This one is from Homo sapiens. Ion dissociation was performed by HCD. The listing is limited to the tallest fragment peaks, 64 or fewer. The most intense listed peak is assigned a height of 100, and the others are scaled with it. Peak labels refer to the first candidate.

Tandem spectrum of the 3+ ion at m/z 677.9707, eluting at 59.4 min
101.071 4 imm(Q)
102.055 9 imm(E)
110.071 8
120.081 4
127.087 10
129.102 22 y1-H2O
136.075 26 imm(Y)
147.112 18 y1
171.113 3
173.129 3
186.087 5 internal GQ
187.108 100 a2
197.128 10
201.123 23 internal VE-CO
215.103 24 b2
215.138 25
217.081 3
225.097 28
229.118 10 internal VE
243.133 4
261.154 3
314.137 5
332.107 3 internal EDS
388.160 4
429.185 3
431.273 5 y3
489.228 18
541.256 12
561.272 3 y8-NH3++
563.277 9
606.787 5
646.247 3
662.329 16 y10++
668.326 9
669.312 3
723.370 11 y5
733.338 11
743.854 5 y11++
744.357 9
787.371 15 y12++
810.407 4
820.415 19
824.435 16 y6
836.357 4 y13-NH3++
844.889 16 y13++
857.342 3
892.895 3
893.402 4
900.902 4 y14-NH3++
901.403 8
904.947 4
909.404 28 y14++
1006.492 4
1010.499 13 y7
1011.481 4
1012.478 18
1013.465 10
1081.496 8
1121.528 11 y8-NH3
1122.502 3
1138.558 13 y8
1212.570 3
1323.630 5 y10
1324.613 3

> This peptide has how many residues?
16 amino acid residues.

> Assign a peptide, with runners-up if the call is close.
* DVEDSYGQQWTYEQRK | 0.99